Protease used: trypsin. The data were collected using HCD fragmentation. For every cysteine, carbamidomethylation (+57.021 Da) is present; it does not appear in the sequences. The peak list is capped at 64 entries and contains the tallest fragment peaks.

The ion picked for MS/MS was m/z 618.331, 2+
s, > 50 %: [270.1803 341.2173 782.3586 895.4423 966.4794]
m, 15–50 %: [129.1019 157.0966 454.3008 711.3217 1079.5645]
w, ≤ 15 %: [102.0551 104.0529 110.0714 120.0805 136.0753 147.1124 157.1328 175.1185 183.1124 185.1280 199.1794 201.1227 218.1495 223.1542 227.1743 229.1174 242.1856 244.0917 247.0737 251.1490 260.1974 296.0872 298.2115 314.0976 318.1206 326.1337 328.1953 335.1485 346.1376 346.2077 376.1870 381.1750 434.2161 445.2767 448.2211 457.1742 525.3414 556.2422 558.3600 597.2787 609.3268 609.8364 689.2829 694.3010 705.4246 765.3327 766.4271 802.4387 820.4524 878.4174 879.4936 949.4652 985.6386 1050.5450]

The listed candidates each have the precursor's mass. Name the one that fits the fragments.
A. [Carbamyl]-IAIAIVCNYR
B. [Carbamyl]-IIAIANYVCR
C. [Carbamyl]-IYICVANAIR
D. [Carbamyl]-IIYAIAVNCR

Pick B, [Carbamyl]-IIAIANYVCR. Ion types: b and y; matched: 8 for A, 16 for B, 3 for C and 6 for D.

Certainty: very high, 99%
Fragment assignments: y1 at 175.1185 | y2 at 335.1485 | y3 at 434.2161 | y4 at 597.2787 | y5 at 711.3217 | y6 at 782.3586 | y7 at 895.4423 | y7^2 at 448.2211 | y8 at 966.4794 | y9 at 1079.5645 | b1 at 157.0966 | b2 at 270.1803 | b3 at 341.2173 | b4 at 454.3008 | b5 at 525.3414 | b7 at 802.4387 | y2-17 at 318.1206 | y5-17 at 694.3010 | y6-17 at 765.3327 | y7-17 at 878.4174 | a1 at 129.1019 | a2 at 242.1856 | prec-18^2 at 609.3268 | int. IA-28 at 157.1328 | int. IA at 185.1280 | int. IAI at 298.2115 | Imm-Y at 136.0753